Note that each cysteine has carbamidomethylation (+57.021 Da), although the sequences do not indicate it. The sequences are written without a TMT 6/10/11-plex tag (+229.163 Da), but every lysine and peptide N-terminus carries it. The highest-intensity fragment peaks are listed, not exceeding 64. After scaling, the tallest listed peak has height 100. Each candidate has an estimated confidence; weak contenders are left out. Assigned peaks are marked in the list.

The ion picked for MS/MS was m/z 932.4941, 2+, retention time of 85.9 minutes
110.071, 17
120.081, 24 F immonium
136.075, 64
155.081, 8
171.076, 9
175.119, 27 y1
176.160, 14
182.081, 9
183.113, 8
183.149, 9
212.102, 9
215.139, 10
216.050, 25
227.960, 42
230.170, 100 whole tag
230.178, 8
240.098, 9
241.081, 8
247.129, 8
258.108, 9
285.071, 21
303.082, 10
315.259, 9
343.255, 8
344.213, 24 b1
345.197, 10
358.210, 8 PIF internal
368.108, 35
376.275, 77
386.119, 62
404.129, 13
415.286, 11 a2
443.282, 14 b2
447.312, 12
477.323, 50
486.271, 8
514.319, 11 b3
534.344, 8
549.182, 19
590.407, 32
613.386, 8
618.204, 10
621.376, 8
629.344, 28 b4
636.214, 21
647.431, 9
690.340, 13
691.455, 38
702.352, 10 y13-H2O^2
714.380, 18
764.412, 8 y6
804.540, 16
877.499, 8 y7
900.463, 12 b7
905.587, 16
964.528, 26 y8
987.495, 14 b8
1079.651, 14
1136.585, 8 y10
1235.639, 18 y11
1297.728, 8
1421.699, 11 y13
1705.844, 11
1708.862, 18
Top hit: NVADVGDSLPIFTMR, 99%
PTMs: only the fixed ones
Theoretical neutral mass: 1862.9763 Da
Error: -1.4 ppm
Backbone bonds with an ion: 9 of 14
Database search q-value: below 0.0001
Protein: Stretchin-Mlck, isoform U (Strn-Mlck, A0A0B4KG35)
Organism: Drosophila melanogaster
Stretches of unproven order: G6-D7, P10-M14

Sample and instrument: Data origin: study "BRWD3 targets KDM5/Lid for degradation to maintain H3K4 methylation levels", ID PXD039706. The sample under study is from Drosophila melanogaster. Sample details: material: embryos; time: 18-24 h after egg laying; extract: anti-HA immunoprecipitation; mixed conditions: BRWD3-HA IP and Oregon-R control IP, 3 replicates each. Protease used: trypsin. Spectra from Orbitrap Fusion, fragmentation method HCD.